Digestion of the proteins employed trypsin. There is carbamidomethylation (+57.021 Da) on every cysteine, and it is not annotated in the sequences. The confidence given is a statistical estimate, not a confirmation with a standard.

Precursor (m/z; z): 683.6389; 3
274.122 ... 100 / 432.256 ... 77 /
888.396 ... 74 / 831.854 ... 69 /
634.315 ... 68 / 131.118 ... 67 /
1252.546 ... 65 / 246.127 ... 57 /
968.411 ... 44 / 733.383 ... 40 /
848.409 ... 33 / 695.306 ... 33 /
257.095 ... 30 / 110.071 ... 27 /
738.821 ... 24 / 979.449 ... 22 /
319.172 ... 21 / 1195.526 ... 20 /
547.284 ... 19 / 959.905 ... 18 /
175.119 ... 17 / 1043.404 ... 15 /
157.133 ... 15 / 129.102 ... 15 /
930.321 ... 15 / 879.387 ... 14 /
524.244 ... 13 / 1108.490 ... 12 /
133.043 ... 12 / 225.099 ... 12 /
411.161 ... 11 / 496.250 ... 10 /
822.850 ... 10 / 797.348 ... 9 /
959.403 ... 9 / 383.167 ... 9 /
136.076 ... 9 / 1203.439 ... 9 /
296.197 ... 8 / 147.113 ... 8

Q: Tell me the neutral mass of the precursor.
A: 2047.895 Da, where the mass equals 3 times (m/z − 1.00728).

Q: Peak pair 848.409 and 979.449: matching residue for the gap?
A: The gap comes to 131.040. The residue that fits is methionine (M), residue mass 131.040.

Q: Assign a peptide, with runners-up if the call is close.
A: ICIGESHGSEMDVSDLGSR (0.99)

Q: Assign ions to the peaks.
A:
110.071 → imm H
133.043 → imm C(cam)
175.119 → y1
225.099 → internal SH
246.127 → a2
274.122 → b2
319.172 → y3
411.161 → internal GESH
432.256 → y4
547.284 → y5
634.315 → y6
695.306 → y13++
733.383 → y7
738.821 → y14++
822.850 → y16-H2O++
831.854 → y16++
848.409 → y8
879.387 → y17-H2O++
888.396 → y17++
959.403 → y18-H2O++
959.905 → y18-NH3++
968.411 → y18++
979.449 → y9
1108.490 → y10
1195.526 → y11
1252.546 → y12